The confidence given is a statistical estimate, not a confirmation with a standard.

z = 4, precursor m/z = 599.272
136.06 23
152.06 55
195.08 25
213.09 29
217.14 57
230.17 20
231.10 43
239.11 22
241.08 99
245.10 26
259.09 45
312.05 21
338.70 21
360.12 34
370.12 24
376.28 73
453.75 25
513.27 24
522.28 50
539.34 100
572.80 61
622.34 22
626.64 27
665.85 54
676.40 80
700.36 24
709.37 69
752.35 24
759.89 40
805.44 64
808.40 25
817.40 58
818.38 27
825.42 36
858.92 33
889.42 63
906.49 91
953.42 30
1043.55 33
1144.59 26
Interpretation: EEEEPM(+15.99)DTSSVTHTEHYK(+229.16) - highly likely, 95%
Elemental formula: C97[13C]4H153N24[15N]O40S
Monoisotopic mass: 2393.0532 Da
Cleavages seen: 14 of 17
Source protein: Heterogeneous nuclear ribonucleoprotein Q (Hnrnpr, Q8VHM5)
Protein positions: 14-31
Residues the ladder does not order: P5-M6
Labelled peaks:
* 230.17 = cleaved tag
* 231.10 = a2+
* 239.11 = int(TH)
* 241.08 = b2-H2O+
* 245.10 = int(PM(+15.99))
* 259.09 = b2+
* 338.70 = y3++
* 360.12 = int(PM(+15.99)D)
* 370.12 = b3-H2O+
* 376.28 = y1+
* 453.75 = y5++
* 513.27 = y6-H2O++
* 522.28 = y6++
* 539.34 = y2+
* 572.80 = y7++
* 622.34 = y8++
* 626.64 = y14+++
* 665.85 = y9++
* 676.40 = y3+
* 700.36 = y10-H2O++
* 709.37 = y10++
* 759.89 = y11++
* 805.44 = y4+
* 808.40 = y12-H2O++
* 817.40 = y12++
* 906.49 = y5+
* 1043.55 = y6+
* 1144.59 = y7+

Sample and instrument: Sample species: Mus musculus. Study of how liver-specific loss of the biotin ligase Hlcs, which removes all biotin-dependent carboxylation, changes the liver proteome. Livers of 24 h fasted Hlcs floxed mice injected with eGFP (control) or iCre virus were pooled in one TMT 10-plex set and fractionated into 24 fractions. Sample details: run type: fraction series; material: liver; genotype: Hlcs floxed; time: 24 h fasted; tmt mix: eGFP-injected control and iCre-injected Hlcs liver knockout; fraction: 18. The peptides result from digestion with trypsin. Fragmentation was carried out by HCD, with Orbitrap Fusion Lumos as the instrument.